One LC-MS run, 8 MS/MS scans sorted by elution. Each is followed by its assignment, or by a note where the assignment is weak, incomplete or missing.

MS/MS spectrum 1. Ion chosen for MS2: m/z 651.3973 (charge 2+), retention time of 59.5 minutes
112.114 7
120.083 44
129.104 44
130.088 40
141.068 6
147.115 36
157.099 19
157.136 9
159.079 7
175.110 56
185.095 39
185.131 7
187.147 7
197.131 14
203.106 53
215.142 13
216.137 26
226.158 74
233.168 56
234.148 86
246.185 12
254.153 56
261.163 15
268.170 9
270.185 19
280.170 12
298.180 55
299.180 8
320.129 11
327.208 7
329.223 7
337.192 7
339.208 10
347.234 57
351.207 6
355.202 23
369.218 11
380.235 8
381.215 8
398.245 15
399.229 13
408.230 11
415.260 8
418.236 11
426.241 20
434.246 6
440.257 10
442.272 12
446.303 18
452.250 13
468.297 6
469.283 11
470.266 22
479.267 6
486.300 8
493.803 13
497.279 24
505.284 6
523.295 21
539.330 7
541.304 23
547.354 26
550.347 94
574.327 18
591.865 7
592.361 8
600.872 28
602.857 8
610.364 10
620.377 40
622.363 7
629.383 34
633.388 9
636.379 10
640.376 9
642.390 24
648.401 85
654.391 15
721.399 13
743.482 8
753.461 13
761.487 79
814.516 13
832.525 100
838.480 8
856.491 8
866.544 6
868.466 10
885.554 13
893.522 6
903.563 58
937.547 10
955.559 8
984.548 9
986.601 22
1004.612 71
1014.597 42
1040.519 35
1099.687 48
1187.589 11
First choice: TTLT(-18.01)AAITTVLSK (toss-up, 55%)
Peak annotations: [(832.53, "y8"), (550.35, "y11 2+"), (234.15, "y2"), (648.40, "y6"), (761.49, "y7"), (903.56, "y9"), (347.23, "y3"), (175.11, "a2"), (298.18, "b3-H2O"), (203.11, "b2"), (1099.69, "y11"), (129.10, "y1-H2O"), (130.09, "y1-NH3"), (185.10, "b2-H2O"), (147.12, "y1"), (600.87, "y12 2+"), (547.35, "y5"), (216.14, "y2-H2O"), (642.39, "parent-H2O 2+"), (541.30, "b6"), (470.27, "b5"), (986.60, "y10"), (523.30, "b6-H2O"), (446.30, "y4"), (654.39, "b7"), (197.13, "internal-LT(-18.01)"), (885.55, "y9-H2O"), (814.52, "y8-H2O"), (399.23, "b4"), (493.80, "y10 2+"), (215.14, "internal-TL"), (442.27, "a5"), (369.22, "internal-TLT(-18.01)A"), (636.38, "b7-H2O"), (937.55, "b10-H2O"), (339.21, "internal-LT(-18.01)AA"), (268.17, "internal-LT(-18.01)A"), (157.14, "internal-AI-CO"), (838.48, "b9-H2O"), (743.48, "y7-H2O"), (856.49, "b9"), (415.26, "internal-ITTV"), (955.56, "b10"), (592.36, "y12-NH3 2+"), (381.22, "b4-H2O"), (329.22, "y3-H2O"), (591.87, "y12-H2O 2+"), (187.15, "internal-TL-CO"), (185.13, "internal-AI")]

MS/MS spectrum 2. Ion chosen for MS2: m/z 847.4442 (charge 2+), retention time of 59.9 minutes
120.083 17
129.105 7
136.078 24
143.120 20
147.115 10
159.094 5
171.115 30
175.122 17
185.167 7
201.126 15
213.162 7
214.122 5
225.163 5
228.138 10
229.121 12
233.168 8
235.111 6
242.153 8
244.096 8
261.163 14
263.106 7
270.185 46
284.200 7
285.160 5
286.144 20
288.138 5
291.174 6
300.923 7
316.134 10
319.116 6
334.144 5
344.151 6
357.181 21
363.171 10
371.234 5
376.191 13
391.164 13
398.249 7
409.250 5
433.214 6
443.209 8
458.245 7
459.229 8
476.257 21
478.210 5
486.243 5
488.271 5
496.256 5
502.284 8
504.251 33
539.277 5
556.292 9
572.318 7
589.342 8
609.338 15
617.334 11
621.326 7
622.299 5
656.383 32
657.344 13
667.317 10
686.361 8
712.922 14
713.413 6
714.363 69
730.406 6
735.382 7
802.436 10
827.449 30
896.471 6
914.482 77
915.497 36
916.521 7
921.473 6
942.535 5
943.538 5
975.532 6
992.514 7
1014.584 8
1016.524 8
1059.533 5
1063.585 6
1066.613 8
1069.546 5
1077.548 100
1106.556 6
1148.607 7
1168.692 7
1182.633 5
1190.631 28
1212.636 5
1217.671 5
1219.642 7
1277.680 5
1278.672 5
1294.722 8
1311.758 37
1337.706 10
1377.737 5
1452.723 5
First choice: IGADFLYSLGTLH(+15.99)DR (likely, 75%)
Peak annotations: [(1077.55, "y9"), (914.48, "y8"), (714.36, "y6"), (504.25, "b5"), (827.45, "y7"), (171.12, "b2"), (1190.63, "y10"), (136.08, "Imm-Y"), (476.26, "a5"), (357.18, "b4"), (143.12, "a2"), (175.12, "y1"), (120.08, "Imm-F"), (201.13, "internal-SL"), (261.16, "internal-FL"), (657.34, "y5"), (391.16, "internal-GADF"), (376.19, "internal-DFL"), (617.33, "b6"), (1337.71, "y11"), (556.29, "y4"), (244.10, "internal-GAD"), (233.17, "internal-FL-CO"), (589.34, "a6"), (242.15, "b3"), (443.21, "y3"), (263.11, "internal-DF"), (896.47, "y8-H2O"), (235.11, "internal-DF-CO"), (1059.53, "y9-H2O"), (486.24, "b5-H2O"), (334.14, "internal-ADF"), (1452.72, "y12"), (539.28, "y9 2+")]

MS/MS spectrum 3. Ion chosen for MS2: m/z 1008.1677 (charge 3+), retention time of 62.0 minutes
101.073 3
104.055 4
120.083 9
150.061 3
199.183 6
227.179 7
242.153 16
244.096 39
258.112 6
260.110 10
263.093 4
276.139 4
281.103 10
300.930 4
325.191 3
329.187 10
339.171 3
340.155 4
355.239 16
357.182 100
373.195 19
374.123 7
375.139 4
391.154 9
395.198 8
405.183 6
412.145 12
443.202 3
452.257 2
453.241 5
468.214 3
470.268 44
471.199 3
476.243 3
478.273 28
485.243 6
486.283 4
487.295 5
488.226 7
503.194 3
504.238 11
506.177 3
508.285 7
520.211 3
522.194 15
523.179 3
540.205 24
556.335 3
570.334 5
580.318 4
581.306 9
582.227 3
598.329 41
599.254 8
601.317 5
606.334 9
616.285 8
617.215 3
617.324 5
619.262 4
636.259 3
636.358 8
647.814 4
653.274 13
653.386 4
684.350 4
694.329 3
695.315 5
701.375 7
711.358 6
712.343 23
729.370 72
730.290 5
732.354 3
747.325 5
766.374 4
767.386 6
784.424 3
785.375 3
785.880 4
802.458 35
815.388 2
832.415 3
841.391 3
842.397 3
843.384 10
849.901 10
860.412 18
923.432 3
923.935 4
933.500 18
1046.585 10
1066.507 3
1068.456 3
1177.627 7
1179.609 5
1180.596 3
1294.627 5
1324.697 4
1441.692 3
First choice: IINGGSHADNSIDFQEFMIMPVGAPSFK (very likely, 90%)
Peak annotations: [(802.46, "y8"), (478.27, "y4"), (712.34, "b14-H2O 2+"), (933.50, "y9"), (849.90, "b16 2+"), (1046.59, "y10"), (120.08, "Imm-F"), (606.33, "y6"), (1177.63, "y11"), (227.18, "b2"), (199.18, "a2"), (405.18, "internal-FQE"), (1294.63, "b13"), (647.81, "b13 2+"), (1324.70, "y12"), (923.94, "b17 2+ isotope"), (104.06, "Imm-M"), (580.32, "y11-H2O 2+"), (785.88, "b15 2+ isotope"), (325.19, "internal-PVGA"), (101.07, "Imm-Q"), (785.38, "b15 2+"), (1441.69, "b14"), (923.43, "b17 2+"), (520.21, "internal-DFQE"), (841.39, "b16-NH3 2+"), (1066.51, "b11")]

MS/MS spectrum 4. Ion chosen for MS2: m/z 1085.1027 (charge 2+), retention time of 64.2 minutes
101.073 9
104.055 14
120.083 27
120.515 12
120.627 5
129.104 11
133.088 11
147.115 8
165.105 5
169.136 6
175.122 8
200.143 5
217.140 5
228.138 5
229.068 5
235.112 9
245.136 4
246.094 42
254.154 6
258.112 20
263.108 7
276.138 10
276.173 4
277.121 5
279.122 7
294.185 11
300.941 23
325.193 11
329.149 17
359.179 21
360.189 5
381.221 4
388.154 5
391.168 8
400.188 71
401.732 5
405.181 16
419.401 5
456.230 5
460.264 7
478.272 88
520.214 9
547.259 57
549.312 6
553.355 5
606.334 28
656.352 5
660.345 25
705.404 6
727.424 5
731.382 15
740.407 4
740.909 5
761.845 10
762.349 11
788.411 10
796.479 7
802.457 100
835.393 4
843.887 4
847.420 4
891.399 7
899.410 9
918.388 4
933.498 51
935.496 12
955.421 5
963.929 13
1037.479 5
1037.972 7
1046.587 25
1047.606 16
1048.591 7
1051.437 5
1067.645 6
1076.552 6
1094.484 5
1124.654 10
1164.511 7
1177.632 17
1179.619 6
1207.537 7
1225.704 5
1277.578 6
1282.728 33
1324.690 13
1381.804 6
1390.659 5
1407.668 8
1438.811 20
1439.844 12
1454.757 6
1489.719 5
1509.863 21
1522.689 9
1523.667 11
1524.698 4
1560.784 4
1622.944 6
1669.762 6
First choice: (+43.01)-GLDAFIAGVGTGGTISGVGHVLK (very likely, 90%)
Peak annotations: [(400.19, "b4"), (547.26, "b5"), (1282.73, "y14"), (120.08, "Imm-F"), (660.35, "b6"), (1509.86, "y17"), (1438.81, "y16"), (329.15, "b3"), (731.38, "b7"), (129.10, "y1-H2O"), (1124.65, "y12"), (788.41, "b8"), (147.12, "y1"), (796.48, "y8"), (1381.80, "y15"), (1067.65, "y11"), (1622.94, "y18"), (553.36, "y5"), (228.14, "internal-AGV"), (1225.70, "y13")]

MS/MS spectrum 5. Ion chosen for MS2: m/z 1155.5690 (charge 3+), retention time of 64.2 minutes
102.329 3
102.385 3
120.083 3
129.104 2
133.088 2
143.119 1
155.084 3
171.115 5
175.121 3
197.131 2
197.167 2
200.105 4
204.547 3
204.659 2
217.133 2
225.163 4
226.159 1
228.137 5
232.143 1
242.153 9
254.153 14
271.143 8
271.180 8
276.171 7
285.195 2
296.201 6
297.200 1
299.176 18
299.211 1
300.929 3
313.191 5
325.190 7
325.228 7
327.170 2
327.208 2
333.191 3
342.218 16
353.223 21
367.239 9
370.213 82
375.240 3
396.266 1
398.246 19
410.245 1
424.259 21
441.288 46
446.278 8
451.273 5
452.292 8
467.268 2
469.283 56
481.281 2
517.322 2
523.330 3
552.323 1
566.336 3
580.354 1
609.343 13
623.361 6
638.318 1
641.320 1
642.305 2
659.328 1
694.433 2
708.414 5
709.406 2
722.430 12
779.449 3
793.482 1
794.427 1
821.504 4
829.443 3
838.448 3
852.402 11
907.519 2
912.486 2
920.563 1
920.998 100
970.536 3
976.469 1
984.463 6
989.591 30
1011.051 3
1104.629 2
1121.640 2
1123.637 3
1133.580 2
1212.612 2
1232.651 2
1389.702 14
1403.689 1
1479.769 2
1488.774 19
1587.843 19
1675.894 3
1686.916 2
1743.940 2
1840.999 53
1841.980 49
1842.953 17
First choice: ATVANMAPEYGATC(+57.02)GFFPVDNETLNYLALTGR via the M+1 peak (very likely, 90%)
Peak annotations: [(254.15, "b3-H2O"), (446.28, "y4"), (325.19, "b4-H2O"), (1675.89, "y15"), (155.08, "b2-H2O"), (333.19, "y3"), (120.08, "Imm-F"), (838.45, "y15 2+"), (175.12, "y1"), (829.44, "y15-H2O 2+"), (517.32, "y5"), (1104.63, "y10-NH3"), (907.52, "y8"), (642.31, "b7-NH3"), (1121.64, "y10"), (1479.77, "y13"), (232.14, "y2"), (641.32, "b7-H2O"), (552.32, "y10-H2O 2+"), (659.33, "b7")]

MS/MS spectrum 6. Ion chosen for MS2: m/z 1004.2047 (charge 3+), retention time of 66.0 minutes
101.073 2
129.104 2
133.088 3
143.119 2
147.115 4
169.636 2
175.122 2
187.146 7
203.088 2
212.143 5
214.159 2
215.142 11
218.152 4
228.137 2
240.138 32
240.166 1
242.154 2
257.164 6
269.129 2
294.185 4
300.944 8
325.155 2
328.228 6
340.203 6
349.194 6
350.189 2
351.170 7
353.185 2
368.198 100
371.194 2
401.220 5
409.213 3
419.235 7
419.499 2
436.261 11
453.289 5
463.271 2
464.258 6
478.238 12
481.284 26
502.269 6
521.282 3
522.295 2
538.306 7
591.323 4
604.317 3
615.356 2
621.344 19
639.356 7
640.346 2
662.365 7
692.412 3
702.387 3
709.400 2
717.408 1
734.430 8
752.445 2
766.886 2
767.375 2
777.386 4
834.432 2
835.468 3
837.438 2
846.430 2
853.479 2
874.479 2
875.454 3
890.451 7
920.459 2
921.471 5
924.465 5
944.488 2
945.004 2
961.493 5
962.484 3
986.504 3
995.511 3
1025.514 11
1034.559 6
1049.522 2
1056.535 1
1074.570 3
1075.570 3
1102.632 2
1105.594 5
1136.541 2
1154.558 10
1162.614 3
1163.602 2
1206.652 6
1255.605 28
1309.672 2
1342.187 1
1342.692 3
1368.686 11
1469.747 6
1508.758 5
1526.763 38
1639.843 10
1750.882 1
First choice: TLILDEPTNHLDLESITALNDGLLDFK (very likely, 90%)
Peak annotations: [(215.14, "b2"), (187.15, "a2"), (1206.65, "y11"), (328.23, "b3"), (1034.56, "y9"), (921.47, "y8"), (1105.59, "y10"), (294.19, "y2"), (147.12, "y1"), (692.41, "y6"), (1342.69, "y24 2+ isotope"), (409.21, "y3"), (1163.60, "y21 2+"), (129.10, "y1-H2O"), (522.30, "y4"), (837.44, "b15-H2O 2+"), (944.49, "b17-H2O 2+"), (945.00, "b17-NH3 2+"), (846.43, "b15 2+"), (1342.19, "y24 2+")]

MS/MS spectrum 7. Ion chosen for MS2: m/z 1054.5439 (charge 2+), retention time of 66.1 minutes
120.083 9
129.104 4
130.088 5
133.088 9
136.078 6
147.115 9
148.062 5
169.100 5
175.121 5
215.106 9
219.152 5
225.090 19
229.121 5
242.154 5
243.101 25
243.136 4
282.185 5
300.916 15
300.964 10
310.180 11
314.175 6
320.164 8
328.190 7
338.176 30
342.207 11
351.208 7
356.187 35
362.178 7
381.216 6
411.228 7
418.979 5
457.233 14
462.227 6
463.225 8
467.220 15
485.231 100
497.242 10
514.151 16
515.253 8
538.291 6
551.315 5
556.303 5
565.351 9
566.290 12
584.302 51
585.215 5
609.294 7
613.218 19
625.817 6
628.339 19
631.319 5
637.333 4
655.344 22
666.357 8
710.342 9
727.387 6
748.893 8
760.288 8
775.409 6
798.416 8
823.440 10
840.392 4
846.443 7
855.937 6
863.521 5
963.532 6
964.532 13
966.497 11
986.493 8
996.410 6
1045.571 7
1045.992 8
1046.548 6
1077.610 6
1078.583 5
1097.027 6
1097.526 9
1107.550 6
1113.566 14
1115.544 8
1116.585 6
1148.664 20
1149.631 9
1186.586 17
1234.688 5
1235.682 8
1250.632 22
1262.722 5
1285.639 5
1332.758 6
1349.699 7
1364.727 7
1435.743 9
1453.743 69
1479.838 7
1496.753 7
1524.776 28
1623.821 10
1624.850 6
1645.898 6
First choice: (+26.02)-ESLEVAPAVAEYLTFDAEK (very likely, 90%)
Peak annotations: [(485.23, "b4"), (1453.74, "y13"), (584.30, "b5"), (356.19, "b3"), (338.18, "b3-H2O"), (1524.78, "y14"), (243.10, "b2"), (655.34, "b6"), (225.09, "b2-H2O"), (1186.59, "y10"), (467.22, "b4-H2O"), (457.23, "a4"), (566.29, "b5-H2O"), (342.21, "internal-LEV"), (823.44, "b8"), (215.11, "a2"), (147.12, "y1"), (120.08, "Imm-F"), (710.34, "y6"), (1097.53, "y9-H2O"), (1435.74, "y13-H2O"), (463.23, "internal-VAEY"), (986.49, "y8"), (1115.54, "y9"), (609.29, "y5"), (328.19, "a3"), (136.08, "Imm-Y"), (462.23, "y4"), (556.30, "a5"), (631.32, "internal-PAVAEY"), (229.12, "internal-EV"), (242.15, "internal-AVA"), (169.10, "internal-AP"), (130.09, "y1-NH3"), (1285.64, "b12"), (637.33, "b6-H2O"), (243.14, "internal-LE"), (129.10, "y1-H2O")]

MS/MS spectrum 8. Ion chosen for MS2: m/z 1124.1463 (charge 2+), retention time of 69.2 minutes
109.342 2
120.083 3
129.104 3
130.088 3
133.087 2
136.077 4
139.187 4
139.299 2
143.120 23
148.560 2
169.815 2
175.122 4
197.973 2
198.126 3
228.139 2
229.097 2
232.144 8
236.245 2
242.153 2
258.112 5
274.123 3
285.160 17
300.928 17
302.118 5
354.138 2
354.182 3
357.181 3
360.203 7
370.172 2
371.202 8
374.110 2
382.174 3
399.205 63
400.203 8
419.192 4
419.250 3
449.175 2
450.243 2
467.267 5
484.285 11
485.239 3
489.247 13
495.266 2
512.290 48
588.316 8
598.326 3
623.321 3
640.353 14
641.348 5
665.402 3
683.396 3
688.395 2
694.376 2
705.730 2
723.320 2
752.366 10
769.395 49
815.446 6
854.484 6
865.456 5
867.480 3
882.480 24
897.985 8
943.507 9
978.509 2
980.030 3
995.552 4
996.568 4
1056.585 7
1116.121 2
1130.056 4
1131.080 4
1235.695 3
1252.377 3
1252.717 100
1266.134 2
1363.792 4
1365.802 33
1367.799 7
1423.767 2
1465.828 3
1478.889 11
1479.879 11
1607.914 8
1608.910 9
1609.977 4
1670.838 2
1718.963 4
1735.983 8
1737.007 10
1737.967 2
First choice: (+57.02)-INNIQEILPVLQQVVEQGR (likely, 75%)
Peak annotations: [(1252.72, "y11"), (399.21, "b3"), (769.40, "b6"), (512.29, "b4"), (1365.80, "y12"), (882.48, "b7"), (143.12, "a1"), (285.16, "b2"), (640.35, "b5"), (489.25, "y4"), (484.29, "internal-IQEI"), (1479.88, "y13 isotope"), (1478.89, "y13"), (752.37, "b6-NH3"), (943.51, "y8"), (588.32, "y5"), (232.14, "y2"), (1735.98, "y15"), (1056.59, "y9"), (360.20, "y3"), (815.45, "y7"), (854.48, "a7"), (865.46, "b7-NH3"), (258.11, "internal-QE"), (1718.96, "y15-NH3"), (175.12, "y1"), (485.24, "internal-NIQE"), (623.32, "b5-NH3"), (1235.70, "y11-NH3"), (357.18, "internal-VEQ"), (665.40, "internal-PVLQQV"), (382.17, "b3-NH3"), (495.27, "b4-NH3"), (229.10, "internal-NN"), (242.15, "internal-IQ"), (228.14, "internal-NI")]

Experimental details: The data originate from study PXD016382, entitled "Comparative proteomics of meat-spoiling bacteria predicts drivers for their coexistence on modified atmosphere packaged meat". The sample: material: bacterial cells; medium: meat simulation medium; time: exponential growth phase. The digesting enzyme was trypsin. The fragmentation method was HCD, and the measurements were made on Q Exactive HF-X.